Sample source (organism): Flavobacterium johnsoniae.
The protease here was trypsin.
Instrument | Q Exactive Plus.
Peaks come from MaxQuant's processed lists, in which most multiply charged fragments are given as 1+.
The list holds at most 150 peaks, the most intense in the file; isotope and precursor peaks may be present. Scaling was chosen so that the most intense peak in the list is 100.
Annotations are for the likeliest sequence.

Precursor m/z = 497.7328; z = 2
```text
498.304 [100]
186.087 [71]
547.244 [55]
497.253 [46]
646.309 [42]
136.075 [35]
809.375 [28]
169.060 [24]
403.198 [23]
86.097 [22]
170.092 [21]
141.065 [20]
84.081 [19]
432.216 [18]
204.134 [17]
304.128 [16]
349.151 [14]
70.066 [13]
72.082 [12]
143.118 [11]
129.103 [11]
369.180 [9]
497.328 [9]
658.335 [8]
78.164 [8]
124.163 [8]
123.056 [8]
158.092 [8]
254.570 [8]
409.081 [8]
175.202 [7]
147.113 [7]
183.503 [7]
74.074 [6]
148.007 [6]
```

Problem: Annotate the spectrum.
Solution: [(147.113, "y1"), (204.134, "y2"), (432.216, "y4"), (547.244, "y5"), (646.309, "y6"), (809.375, "y7"), (186.087, "b2"), (349.151, "b3"), (129.103, "y1-H2O"), (169.060, "b2-NH3"), (158.092, "a2"), (72.082, "Imm-V"), (84.081, "Imm-K-NH3"), (136.075, "Imm-Y")]

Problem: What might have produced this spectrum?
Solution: ANYVDNNGK
ID confidence: near certain, 99%

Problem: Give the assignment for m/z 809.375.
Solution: Identity of m/z 809.375: y7 - the last 7 residues (YVDNNGK), charge 1+.

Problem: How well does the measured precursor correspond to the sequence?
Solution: Expected m/z 497.7331; deviation -0.5 ppm.

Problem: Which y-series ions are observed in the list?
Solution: y1, y2, y4, y5, y6 and y7.